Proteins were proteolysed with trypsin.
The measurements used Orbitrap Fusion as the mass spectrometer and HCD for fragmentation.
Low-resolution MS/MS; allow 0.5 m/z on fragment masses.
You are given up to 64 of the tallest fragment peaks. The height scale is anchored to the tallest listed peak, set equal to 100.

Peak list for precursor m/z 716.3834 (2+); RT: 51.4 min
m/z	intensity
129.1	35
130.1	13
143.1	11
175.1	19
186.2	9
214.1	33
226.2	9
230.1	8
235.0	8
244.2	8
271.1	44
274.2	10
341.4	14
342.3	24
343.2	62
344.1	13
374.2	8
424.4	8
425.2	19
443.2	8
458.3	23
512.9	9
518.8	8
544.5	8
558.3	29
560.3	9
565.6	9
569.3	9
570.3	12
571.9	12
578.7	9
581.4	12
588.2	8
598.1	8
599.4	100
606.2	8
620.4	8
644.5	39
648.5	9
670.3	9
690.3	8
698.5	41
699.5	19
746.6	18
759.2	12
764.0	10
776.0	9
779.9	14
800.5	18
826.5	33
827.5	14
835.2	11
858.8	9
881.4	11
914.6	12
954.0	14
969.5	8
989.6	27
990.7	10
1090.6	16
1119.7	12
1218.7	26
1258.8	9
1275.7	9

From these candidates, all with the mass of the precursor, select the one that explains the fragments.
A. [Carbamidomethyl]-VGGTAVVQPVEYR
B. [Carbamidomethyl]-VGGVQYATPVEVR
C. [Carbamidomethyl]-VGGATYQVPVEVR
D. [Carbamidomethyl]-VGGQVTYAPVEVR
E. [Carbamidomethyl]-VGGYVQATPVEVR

Final answer: C, [Carbamidomethyl]-VGGATYQVPVEVR.

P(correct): 85%
Interpreted peaks: a1 (129.1) | y1 (175.1) | a2 (186.2) | b2 (214.1) | b3 (271.1) | y2 (274.2) | b4 (342.3) | b5-H2O (425.2) | b5 (443.2) | y5-H2O or y10++ (581.4) | b6-H2O (588.2) | y5 (599.4) | b6 (606.2) | y6 (698.5) | y6 iso1 (699.5) | y7 (826.5) | y7 iso1 (827.5) | y8 (989.6) | y8 iso1 (990.7) | y9 (1090.6) | y11 (1218.7) | y12 (1275.7)